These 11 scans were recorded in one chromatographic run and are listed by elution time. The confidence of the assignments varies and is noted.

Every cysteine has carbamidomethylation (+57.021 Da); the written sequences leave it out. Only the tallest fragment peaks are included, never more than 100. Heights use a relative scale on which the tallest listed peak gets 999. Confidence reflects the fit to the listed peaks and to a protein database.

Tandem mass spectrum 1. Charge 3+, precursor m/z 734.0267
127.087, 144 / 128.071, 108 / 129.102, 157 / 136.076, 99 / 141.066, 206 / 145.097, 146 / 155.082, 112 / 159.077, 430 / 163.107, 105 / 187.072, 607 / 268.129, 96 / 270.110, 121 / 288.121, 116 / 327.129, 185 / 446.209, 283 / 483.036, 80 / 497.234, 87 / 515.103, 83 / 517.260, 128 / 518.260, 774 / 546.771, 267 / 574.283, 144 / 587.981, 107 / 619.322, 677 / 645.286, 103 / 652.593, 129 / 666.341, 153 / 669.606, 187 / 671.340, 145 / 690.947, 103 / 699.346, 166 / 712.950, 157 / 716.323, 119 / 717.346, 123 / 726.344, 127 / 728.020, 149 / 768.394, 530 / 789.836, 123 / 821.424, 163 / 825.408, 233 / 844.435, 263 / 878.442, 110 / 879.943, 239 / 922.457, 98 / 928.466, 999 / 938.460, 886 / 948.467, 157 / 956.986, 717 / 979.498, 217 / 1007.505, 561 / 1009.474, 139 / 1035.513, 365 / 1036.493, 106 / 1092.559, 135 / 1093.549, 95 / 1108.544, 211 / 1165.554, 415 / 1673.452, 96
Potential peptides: {"GETGPAGRPGEVGPP(+15.99)GPPGP(+15.99)AGEK": "70%", "GETGPAGRPGEVGPP(+15.99)GPP(+15.99)GPAGEK": "5%"}
Too few site-determining ions to place the modification firmly.
Interpreted peaks for the leading candidate: {"y5": 517.260, "y6": 574.283, "y7": 671.340, "y8": 768.394, "y9": 825.408, "y10": 938.460, "y11": 1035.513, "y11^2": 518.260, "y12^2": 546.771, "y18^2": 844.435, "y19^2": 879.943, "y20^2": 928.466, "y21^2": 956.986, "y22^2": 1007.505, "b2": 187.072, "b3": 288.121, "b8": 726.344, "b11": 1009.474, "b12": 1108.544, "b13": 1165.554, "y1-H2O": 129.102, "y21-NH3^2": 948.467, "b3-H2O": 270.110, "b4-H2O": 327.129, "a2": 159.077, "precursor-H2O^3": 728.020, "int. GP-CO": 127.087, "int. GP": 155.082, "int. GPP(+15.99)": 268.129}

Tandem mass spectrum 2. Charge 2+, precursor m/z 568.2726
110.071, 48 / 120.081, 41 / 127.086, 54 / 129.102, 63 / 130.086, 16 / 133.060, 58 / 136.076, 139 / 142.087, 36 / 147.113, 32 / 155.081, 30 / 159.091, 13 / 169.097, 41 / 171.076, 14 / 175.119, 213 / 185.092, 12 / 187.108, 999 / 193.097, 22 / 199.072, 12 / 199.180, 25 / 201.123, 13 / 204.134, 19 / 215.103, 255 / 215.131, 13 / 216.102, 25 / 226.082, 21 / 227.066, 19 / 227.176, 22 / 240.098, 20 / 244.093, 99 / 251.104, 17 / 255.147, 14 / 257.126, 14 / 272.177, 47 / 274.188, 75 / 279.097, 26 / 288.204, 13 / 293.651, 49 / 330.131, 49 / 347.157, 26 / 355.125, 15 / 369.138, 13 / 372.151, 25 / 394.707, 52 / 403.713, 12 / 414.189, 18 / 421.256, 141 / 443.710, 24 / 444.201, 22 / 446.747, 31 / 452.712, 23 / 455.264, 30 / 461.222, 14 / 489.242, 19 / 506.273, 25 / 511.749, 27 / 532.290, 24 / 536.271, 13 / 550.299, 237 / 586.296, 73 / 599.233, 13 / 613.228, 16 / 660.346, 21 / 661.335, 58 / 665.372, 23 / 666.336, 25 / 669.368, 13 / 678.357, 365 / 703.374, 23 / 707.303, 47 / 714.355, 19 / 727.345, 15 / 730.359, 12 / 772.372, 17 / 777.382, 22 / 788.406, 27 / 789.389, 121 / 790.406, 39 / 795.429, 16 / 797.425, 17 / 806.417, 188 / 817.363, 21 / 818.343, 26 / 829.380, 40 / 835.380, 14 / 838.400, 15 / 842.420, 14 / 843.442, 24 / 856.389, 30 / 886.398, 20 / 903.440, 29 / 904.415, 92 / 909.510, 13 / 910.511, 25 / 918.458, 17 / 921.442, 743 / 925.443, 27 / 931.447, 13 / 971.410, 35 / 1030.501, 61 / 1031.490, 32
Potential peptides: {"DVN(+0.98)QQEFVR": "99%"}
Interpreted peaks: {"y1": 175.119, "y2": 274.188, "y3": 421.256, "y4": 550.299, "y5": 678.357, "y6": 806.417, "y6^2": 403.713, "y7": 921.442, "y7^2": 461.222, "b2": 215.103, "b3": 330.131, "y4-H2O": 532.290, "y5-H2O": 660.346, "y5-NH3": 661.335, "y6-H2O": 788.406, "y6-NH3": 789.389, "y6-H2O^2": 394.707, "y7-H2O": 903.440, "y7-NH3": 904.415, "y7-NH3^2": 452.712, "a2": 187.108, "int. N(+0.98)Q": 244.093, "int. QQ": 257.126, "int. N(+0.98)QQ": 372.151, "imm F": 120.081}

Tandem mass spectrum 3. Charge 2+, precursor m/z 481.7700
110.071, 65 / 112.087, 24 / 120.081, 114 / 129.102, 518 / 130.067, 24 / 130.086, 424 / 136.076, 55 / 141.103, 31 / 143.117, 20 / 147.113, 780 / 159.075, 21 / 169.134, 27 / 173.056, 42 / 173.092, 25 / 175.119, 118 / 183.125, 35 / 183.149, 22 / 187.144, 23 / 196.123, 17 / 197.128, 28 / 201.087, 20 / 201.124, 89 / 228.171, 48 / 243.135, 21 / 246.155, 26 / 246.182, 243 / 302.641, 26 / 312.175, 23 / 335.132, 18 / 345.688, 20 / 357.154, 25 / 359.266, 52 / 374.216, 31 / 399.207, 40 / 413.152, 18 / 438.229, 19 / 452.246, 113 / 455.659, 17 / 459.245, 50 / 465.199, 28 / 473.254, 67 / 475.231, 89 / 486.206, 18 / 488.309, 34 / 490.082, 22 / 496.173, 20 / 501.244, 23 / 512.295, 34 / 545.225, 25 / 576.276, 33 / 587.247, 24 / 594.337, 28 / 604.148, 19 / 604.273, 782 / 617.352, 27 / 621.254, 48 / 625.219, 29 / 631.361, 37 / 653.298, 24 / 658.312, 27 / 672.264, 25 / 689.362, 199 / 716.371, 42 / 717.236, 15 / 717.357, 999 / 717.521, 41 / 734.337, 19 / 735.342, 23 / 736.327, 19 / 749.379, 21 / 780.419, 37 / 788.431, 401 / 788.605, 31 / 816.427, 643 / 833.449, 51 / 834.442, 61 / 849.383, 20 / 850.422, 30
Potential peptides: {"(+26.02)-RYEEIVK": "80%"}
Interpreted peaks: {"y1": 147.113, "y2": 246.182, "y3": 359.266, "y4": 488.309, "y5": 617.352, "y6": 780.419, "b1": 183.125, "b3": 475.231, "b4": 604.273, "b4^2": 302.641, "b5": 717.357, "b6": 816.427, "y1-H2O": 129.102, "y1-NH3": 130.086, "y2-H2O": 228.171, "b4-NH3": 587.247, "a4": 576.276, "a5": 689.362, "a6": 788.431, "precursor-NH3^2": 473.254, "int. EI": 243.135, "imm R-NH3": 112.087, "imm Y": 136.076}

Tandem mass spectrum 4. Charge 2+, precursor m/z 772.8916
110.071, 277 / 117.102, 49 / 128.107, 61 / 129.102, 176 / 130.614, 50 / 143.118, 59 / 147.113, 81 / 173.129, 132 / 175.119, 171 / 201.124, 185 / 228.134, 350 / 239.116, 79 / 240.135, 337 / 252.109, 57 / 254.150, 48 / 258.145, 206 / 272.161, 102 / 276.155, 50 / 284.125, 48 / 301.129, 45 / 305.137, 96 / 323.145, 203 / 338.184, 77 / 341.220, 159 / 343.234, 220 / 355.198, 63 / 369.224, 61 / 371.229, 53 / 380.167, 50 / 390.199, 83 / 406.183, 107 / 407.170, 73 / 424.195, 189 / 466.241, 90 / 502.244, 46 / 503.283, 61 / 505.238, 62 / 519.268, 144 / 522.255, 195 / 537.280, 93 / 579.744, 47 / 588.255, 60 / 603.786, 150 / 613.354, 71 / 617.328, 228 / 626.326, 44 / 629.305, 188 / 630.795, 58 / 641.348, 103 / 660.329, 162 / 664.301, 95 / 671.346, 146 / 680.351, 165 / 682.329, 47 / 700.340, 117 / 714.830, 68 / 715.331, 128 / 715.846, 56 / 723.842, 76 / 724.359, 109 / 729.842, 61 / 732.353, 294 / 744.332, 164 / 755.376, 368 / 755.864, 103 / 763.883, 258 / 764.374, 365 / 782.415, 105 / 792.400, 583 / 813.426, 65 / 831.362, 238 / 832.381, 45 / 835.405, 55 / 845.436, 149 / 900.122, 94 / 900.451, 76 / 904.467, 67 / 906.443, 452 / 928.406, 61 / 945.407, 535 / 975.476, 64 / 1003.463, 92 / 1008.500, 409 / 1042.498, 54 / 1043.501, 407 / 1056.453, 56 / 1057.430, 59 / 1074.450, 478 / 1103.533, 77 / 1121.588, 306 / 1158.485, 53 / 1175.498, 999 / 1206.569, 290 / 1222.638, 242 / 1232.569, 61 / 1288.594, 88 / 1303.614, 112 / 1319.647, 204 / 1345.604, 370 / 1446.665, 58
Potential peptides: {"ANHTIYIN(+0.98)NLNEK": "90%", "ANHTIYINN(+0.98)LNEK": "5%"}
Too few site-determining ions to place the modification firmly.
Interpreted peaks for the leading candidate: {"y1": 147.113, "y2": 276.155, "y3": 390.199, "y4": 503.283, "y5": 617.328, "y6": 732.353, "y7": 845.436, "y8": 1008.500, "y9": 1121.588, "y10": 1222.638, "y11^2": 680.351, "b3": 323.145, "b4": 424.195, "b5": 537.280, "b6": 700.340, "b7": 813.426, "b9": 1042.498, "y1-H2O": 129.102, "y2-H2O": 258.145, "y6-NH3": 715.331, "y11-H2O^2": 671.346, "b3-H2O": 305.137, "b4-H2O": 406.183, "b4-NH3": 407.170, "b5-H2O": 519.268, "b6-H2O": 682.329, "precursor-H2O^2": 763.883, "precursor-NH3^2": 764.374, "int. NHTI": 466.241, "imm H": 110.071}

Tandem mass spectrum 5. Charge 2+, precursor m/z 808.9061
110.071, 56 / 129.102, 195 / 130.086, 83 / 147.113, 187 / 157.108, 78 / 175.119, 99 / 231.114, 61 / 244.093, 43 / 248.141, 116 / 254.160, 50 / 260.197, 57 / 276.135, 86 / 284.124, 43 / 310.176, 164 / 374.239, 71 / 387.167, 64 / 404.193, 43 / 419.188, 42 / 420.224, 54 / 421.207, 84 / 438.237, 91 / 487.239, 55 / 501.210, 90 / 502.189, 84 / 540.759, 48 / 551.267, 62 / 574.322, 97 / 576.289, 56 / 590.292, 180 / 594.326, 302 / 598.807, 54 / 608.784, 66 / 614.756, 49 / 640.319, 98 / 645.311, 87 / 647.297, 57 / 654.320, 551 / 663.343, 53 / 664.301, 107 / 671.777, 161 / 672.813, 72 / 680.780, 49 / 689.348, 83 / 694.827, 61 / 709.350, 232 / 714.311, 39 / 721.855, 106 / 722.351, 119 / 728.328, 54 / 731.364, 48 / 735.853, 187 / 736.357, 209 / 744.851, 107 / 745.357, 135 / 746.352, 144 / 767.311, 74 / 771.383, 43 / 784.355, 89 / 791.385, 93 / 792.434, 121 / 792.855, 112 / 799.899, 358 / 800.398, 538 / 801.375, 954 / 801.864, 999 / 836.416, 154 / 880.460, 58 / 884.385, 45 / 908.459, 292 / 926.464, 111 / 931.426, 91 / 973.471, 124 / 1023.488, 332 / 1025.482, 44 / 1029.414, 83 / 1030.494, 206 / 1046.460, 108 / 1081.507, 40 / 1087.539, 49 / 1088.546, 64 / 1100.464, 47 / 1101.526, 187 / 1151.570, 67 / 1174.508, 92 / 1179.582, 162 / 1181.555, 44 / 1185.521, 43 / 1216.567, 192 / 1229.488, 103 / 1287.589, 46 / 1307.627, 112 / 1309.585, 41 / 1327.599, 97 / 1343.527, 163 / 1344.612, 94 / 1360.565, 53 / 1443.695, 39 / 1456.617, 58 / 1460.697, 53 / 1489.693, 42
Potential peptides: {"RPPLCFHN(+0.98)GVQYK": "99%"}
Interpreted peaks: {"y1": 147.113, "y2": 310.176, "y3": 438.237, "y5": 594.326, "y6": 709.350, "y12": 1460.697, "b2": 254.160, "b6": 771.383, "b7": 908.459, "b8": 1023.488, "b9^2": 540.759, "b10": 1179.582, "b10^2": 590.292, "b11": 1307.627, "b11^2": 654.320, "b12^2": 735.853, "y1-H2O": 129.102, "y1-NH3": 130.086, "y3-H2O": 420.224, "y3-NH3": 421.207, "y12-NH3": 1443.695, "y12-NH3^2": 722.351, "b11-H2O^2": 645.311, "a7": 880.460, "precursor-H2O^2": 799.899, "precursor-NH3^2": 800.398, "imm H": 110.071, "b12^2 iso1": 736.357}

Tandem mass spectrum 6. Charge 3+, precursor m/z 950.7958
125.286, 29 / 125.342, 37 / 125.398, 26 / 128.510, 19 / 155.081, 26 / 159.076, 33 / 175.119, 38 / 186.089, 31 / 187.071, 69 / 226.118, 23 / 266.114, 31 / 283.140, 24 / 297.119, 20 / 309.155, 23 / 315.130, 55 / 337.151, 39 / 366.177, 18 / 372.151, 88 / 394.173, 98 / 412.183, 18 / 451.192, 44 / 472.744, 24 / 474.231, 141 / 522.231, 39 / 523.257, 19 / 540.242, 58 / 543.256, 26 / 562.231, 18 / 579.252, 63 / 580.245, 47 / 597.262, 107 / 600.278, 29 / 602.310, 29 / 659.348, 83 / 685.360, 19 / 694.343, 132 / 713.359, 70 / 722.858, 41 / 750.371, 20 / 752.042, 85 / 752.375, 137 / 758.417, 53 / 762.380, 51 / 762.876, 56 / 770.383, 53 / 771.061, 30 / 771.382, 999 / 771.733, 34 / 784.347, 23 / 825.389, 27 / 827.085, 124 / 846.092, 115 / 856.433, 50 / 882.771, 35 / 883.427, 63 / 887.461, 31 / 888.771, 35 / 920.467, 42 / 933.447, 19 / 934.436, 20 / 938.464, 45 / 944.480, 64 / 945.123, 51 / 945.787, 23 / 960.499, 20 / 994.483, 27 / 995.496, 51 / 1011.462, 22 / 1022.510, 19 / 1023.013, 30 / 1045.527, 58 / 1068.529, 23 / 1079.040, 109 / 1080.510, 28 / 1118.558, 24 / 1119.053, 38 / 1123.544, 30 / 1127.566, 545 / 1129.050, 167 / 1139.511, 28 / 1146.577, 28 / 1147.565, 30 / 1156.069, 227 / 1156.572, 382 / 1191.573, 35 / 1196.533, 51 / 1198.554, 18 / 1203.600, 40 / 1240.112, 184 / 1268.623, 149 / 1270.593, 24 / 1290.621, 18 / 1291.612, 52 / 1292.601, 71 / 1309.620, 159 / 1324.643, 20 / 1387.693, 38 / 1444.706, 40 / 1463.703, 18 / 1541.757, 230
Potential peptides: {"GEQGPAGPP(+15.99)GFQGLPGPSGTTGEVGKP(+15.99)GER": "75%"}
Interpreted peaks: {"y1": 175.119, "y4": 474.231, "y6": 659.348, "y7": 758.417, "y8": 887.461, "y9": 944.480, "y9^2": 472.744, "y10": 1045.527, "y11": 1146.577, "y12": 1203.600, "y12^2": 602.310, "y13": 1290.621, "y14": 1387.693, "y14^2": 694.343, "y15": 1444.706, "y15^2": 722.858, "y16": 1541.757, "y16^2": 771.382, "y18^2": 856.433, "y19^2": 920.467, "y21^2": 1022.510, "y22^2": 1079.040, "y23^2": 1127.566, "y24^2": 1156.069, "y26^2": 1240.112, "y27^2": 1268.623, "y27^3": 846.092, "y28^3": 888.771, "b2": 187.071, "b3": 315.130, "b4": 372.151, "b6": 540.242, "b7": 597.262, "b11": 1011.462, "b12": 1139.511, "b13": 1196.533, "b14": 1309.620, "b16": 1463.703, "y16-H2O^2": 762.380, "y16-NH3^2": 762.876, "y23-H2O^2": 1118.558, "y23-NH3^2": 1119.053, "y24-NH3^2": 1147.565, "b3-H2O": 297.119, "b5-H2O": 451.192, "b6-H2O": 522.231, "b7-H2O": 579.252, "b14-H2O": 1291.612, "b14-NH3": 1292.601, "a2": 159.076, "precursor-NH3^3": 945.123, "int. GP": 155.081, "int. QG": 186.089, "int. GPA": 226.118, "int. QGP": 283.140, "int. EQGP": 412.183, "int. PP(+15.99)GFQ": 543.256, "int. PP(+15.99)GFQG": 600.278, "y21^2 iso1": 1023.013, "y24^2 iso1": 1156.572}

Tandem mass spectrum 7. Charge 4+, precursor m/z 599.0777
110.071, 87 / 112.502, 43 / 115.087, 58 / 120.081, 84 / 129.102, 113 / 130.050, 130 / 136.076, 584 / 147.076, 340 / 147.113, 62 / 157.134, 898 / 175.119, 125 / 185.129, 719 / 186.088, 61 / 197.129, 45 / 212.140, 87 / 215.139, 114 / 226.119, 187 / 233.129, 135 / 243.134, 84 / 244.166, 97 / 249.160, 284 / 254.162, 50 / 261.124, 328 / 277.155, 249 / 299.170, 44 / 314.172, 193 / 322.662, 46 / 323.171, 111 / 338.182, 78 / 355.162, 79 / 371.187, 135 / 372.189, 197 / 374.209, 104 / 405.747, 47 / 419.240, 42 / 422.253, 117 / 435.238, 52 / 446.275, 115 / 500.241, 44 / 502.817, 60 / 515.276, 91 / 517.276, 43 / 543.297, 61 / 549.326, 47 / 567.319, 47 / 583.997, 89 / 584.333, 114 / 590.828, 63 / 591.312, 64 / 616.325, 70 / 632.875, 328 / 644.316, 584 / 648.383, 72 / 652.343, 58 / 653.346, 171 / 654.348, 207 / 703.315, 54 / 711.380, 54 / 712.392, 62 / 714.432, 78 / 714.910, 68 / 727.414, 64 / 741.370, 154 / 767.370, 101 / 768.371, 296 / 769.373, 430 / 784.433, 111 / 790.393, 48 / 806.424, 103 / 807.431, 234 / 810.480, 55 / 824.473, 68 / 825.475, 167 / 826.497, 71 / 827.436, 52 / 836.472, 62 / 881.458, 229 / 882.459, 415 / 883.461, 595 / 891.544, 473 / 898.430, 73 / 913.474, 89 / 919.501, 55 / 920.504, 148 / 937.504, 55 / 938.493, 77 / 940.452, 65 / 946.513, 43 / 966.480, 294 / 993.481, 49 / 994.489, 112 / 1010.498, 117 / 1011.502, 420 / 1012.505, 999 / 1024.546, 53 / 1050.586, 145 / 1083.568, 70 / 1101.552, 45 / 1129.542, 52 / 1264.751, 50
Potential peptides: {"RPNFEPPQYPYIPAHITKPK": "99%"}
Interpreted peaks: {"y1": 147.113, "y2": 244.166, "y8": 891.544, "y8^2": 446.275, "y9^2": 502.817, "y11": 1264.751, "y11^2": 632.875, "y11^3": 422.253, "y15^3": 583.997, "b2": 254.162, "b4": 515.276, "b5": 644.316, "b5^2": 322.662, "b6": 741.370, "b6^2": 371.187, "b8": 966.480, "b9": 1129.542, "y1-H2O": 129.102, "a5": 616.325, "a9": 1101.552, "int. PPQ": 323.171, "int. PYI": 374.209, "int. IPAH": 419.240, "int. PAHITK": 648.383, "imm H": 110.071, "imm F": 120.081, "imm Y": 136.076, "y15^3 iso1": 584.333}

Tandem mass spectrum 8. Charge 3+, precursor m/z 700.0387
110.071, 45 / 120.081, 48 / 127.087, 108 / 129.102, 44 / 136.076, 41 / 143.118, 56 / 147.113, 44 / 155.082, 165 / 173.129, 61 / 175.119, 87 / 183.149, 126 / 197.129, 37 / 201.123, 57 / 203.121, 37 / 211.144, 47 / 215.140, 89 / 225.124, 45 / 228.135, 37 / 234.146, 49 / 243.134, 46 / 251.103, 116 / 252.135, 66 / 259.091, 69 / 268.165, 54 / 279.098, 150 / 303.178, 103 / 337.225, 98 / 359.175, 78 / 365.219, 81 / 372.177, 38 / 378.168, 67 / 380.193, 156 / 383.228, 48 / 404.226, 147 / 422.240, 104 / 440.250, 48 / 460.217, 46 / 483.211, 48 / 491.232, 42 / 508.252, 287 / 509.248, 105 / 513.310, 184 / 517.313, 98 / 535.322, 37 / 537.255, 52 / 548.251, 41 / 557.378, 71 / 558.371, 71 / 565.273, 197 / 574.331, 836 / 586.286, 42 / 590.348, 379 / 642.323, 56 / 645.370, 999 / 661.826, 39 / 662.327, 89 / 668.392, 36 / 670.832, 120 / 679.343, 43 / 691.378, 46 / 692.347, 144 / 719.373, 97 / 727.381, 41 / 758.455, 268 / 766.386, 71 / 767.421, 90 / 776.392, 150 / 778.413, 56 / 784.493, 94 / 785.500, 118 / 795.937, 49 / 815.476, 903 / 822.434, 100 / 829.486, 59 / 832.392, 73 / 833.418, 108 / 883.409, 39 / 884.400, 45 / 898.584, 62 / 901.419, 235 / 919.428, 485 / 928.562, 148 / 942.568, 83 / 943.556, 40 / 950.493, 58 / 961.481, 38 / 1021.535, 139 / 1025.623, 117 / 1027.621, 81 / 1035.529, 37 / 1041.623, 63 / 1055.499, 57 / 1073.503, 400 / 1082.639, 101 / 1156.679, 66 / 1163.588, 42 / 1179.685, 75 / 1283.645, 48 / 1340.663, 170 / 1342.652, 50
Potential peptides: {"GPPGAQGPP(+15.99)GSPGPLGIAGLTGAR": "65%", "PGPGAQGPP(+15.99)GSPGPLGIAGLTGAR": "10%"}
The order of two neighbouring residues is in doubt.
Interpreted peaks for the leading candidate: {"y1": 175.119, "y3": 303.178, "y4": 404.226, "y5": 517.313, "y6": 574.331, "y7": 645.370, "y8": 758.455, "y9": 815.476, "y10": 928.562, "y11^2": 513.310, "y12": 1082.639, "y13": 1179.685, "y13^2": 590.348, "y17^2": 767.421, "y18^2": 795.937, "b2": 155.082, "b3": 252.135, "b5": 380.193, "b6": 508.252, "b7": 565.273, "b8": 662.327, "b10": 832.392, "b11": 919.428, "b13": 1073.503, "b15": 1283.645, "b16": 1340.663, "b7-NH3": 548.251, "b11-H2O": 901.419, "b13-H2O": 1055.499, "a2": 127.087, "int. PL-CO": 183.149, "int. LT-H2O": 197.129, "int. PL": 211.144, "int. LT": 215.140, "int. GPL": 268.165, "int. PGPL": 365.219, "int. PGPLG": 422.240, "int. PGPLGI": 535.322}

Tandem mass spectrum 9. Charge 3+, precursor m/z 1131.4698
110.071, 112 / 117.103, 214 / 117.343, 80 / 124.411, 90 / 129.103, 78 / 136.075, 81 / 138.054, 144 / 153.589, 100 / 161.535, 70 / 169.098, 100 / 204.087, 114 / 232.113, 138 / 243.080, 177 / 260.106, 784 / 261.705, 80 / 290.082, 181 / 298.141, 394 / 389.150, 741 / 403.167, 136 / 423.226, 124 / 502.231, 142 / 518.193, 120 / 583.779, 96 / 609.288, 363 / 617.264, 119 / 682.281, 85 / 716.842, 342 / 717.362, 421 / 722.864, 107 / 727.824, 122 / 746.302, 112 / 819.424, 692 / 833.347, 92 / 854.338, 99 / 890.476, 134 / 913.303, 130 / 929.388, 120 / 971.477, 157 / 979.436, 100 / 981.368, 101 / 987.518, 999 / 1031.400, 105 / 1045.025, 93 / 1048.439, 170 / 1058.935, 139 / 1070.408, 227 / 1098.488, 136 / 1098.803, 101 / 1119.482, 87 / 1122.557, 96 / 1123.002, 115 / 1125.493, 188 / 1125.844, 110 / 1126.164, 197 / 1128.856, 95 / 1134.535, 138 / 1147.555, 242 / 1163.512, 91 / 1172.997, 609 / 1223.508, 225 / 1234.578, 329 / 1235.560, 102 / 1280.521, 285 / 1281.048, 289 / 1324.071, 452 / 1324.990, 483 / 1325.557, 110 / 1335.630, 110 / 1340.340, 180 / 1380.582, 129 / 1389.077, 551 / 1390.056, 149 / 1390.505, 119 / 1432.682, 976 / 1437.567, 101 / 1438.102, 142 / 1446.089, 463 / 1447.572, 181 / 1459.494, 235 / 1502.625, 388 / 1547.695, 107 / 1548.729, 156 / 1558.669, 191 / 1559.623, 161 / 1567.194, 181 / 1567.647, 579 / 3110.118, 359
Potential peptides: {"VCELDESNTPMCVCQDPTSCPAPIGEFEK and a sodium ion in place of a proton (+21.982 Da), position not fixed by the fragments": "90%"}
Interpreted peaks: {"y3": 423.226, "y5": 609.288, "y7": 819.424, "y8": 890.476, "y9": 987.518, "y10": 1147.555, "y11": 1234.578, "y12": 1335.630, "y13": 1432.682, "y13^2": 716.842, "y16^2": 929.388, "y18^2": 1058.935, "y20^2": 1172.997, "y21^2": 1223.508, "y22^2": 1280.521, "y23^2": 1324.071, "y25^2": 1446.089, "y26^2": 1502.625, "b2": 260.106, "b3": 389.150, "b4": 502.231, "b5": 617.264, "b6": 746.302, "b7": 833.347, "b9": 1048.439, "y1-H2O": 129.103, "y25-NH3^2": 1437.567, "b9-NH3": 1031.400, "a2": 232.113, "int. PA": 169.098, "int. CE": 290.082, "int. CEL": 403.167, "int. CELD": 518.193}

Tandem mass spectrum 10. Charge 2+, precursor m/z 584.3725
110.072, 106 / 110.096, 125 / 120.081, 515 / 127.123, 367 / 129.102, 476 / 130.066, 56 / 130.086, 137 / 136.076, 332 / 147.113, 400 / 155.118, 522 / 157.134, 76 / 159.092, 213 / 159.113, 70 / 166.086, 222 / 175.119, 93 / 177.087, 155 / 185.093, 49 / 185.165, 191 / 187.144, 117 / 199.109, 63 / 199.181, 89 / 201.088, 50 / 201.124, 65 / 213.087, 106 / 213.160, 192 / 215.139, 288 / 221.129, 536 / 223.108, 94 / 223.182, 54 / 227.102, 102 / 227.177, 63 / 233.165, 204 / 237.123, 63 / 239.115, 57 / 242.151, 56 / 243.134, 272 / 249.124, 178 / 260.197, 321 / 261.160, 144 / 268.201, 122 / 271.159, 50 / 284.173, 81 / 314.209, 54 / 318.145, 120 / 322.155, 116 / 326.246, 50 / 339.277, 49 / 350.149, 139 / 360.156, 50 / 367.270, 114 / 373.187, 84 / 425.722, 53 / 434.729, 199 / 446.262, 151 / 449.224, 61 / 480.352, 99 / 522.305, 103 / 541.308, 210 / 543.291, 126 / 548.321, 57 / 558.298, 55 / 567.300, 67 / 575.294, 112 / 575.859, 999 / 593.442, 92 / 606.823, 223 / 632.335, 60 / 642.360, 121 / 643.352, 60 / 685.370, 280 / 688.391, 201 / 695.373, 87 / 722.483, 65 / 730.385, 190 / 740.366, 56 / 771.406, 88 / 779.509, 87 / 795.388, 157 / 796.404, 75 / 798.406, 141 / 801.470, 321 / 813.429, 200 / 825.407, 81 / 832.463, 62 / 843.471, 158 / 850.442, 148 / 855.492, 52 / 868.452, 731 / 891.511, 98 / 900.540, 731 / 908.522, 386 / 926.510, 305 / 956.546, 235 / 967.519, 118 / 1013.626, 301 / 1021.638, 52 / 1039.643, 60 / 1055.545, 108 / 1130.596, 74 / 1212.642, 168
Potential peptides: {"(+26.02)-KLVILEGELK": "85%"}
Interpreted peaks: {"y1": 147.113, "y2": 260.197, "y4": 446.262, "y5": 575.294, "y6": 688.391, "y7": 801.470, "y8": 900.540, "y9": 1013.626, "b1": 155.118, "b2": 268.201, "b3": 367.270, "b4": 480.352, "b5": 593.442, "b6": 722.483, "b7": 779.509, "b9": 1021.638, "y1-H2O": 129.102, "y1-NH3": 130.086, "b8-NH3": 891.511, "a1": 127.123, "a3": 339.277, "precursor-NH3^2": 575.859, "int. LVI": 326.246}

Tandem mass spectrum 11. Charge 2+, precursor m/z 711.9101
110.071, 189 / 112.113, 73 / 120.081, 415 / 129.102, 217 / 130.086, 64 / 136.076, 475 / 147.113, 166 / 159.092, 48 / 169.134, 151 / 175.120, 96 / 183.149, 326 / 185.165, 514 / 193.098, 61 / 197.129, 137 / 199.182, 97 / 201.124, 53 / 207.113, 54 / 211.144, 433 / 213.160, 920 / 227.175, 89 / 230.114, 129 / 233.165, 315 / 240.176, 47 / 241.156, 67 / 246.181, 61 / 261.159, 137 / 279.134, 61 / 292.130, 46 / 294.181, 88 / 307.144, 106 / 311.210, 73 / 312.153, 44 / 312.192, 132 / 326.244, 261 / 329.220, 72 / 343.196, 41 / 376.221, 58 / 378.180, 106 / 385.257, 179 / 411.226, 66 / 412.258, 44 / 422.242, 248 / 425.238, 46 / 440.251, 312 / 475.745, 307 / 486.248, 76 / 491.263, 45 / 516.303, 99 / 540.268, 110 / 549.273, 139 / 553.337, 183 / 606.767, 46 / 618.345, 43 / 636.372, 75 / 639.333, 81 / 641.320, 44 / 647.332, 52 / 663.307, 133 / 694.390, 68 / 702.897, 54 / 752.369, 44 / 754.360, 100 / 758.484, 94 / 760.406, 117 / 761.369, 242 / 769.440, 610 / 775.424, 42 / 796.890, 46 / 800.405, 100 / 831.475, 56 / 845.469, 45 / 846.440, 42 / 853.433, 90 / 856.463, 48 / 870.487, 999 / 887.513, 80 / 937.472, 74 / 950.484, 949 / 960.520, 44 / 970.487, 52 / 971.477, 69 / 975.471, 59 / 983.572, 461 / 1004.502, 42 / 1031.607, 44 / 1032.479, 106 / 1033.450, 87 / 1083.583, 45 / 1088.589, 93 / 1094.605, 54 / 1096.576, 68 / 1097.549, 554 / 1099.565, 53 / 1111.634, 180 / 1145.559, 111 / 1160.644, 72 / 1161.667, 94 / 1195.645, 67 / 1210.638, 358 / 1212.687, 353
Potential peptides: {"(+26.02)-LATQLTGPVMPIR": "80%"}
Interpreted peaks: {"y1": 175.120, "y3": 385.257, "y4": 516.303, "y7": 769.440, "y8": 870.487, "y9": 983.572, "y10": 1111.634, "y11": 1212.687, "b2": 211.144, "b3": 312.192, "b4": 440.251, "b5": 553.337, "y10-NH3": 1094.605, "y11-NH3": 1195.645, "b3-H2O": 294.181, "b4-H2O": 422.242, "b6-H2O": 636.372, "a1": 112.113, "a2": 183.149, "a4": 412.258, "int. TQL": 343.196}

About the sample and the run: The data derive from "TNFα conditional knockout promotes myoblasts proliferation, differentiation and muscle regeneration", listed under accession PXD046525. Sample origin: Mus musculus. Experimental condition: material: primary myoblasts; genotype: floxed control (Tnf flox); time: 2 days differentiation; extract: nuclear protein fraction. enzyme=trypsin. The fragmentation method was HCD, and the measurements were made on Orbitrap Exploris 480.